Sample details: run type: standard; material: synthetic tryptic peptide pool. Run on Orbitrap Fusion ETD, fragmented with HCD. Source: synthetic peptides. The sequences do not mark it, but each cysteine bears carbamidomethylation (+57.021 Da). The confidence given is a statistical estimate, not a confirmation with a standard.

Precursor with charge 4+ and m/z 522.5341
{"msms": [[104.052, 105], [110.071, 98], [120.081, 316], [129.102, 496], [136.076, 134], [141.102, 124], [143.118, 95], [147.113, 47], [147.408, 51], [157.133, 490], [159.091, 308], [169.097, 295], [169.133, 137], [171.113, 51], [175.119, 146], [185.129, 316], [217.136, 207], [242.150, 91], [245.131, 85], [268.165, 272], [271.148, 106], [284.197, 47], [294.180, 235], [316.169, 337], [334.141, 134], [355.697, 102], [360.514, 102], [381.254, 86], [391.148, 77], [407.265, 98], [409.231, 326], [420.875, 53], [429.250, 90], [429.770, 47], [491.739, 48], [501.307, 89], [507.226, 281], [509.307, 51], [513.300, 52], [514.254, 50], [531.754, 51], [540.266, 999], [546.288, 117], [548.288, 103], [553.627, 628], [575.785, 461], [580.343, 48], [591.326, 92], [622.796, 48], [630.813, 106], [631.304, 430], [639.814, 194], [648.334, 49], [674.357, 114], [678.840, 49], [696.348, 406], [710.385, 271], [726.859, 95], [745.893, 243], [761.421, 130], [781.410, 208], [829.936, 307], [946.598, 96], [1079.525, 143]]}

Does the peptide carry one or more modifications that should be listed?
No modifications to list.

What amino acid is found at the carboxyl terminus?
Arginine (R)

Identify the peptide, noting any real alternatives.
ALMLPAVLQAPGNHQHPHR
Certainty: 99%
Other contenders: nothing close

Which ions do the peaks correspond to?
540.266 is y9++, 553.627 is y15+++, 157.133 is a2, 575.785 is y10++, 631.304 is y11-NH3++, 316.169 is b3, 409.231 is y3, 185.129 is b2, 829.936 is y15++, 169.097 is internal PA, 268.165 is internal PAV, 745.893 is y13++, 781.410 is y14++, 217.136 is internal LM-CO, 639.814 is y11++, 175.119 is y1, 1079.525 is y9, 141.102 is internal PA-CO, 546.288 is y4, 104.052 is Imm-M, 360.514 is y9+++, 110.071 is Imm-H, 143.118 is internal AV-CO, 591.326 is y16+++, 242.150 is internal LQ, 429.250 is b4, 381.254 is internal LPAV, 245.131 is internal LM, 509.307 is internal PAVLQ, 531.754 is y9-NH3++, 171.113 is internal AV, 580.343 is internal PAVLQA, 491.739 is y8++, 284.197 is internal AVL

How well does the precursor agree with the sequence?
The calculated m/z is 522.5324, so the error is +3.2 ppm.

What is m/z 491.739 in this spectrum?
The signal at m/z 491.739 corresponds to y8++, namely the last 8 residues (GNHQHPHR), charge 2+.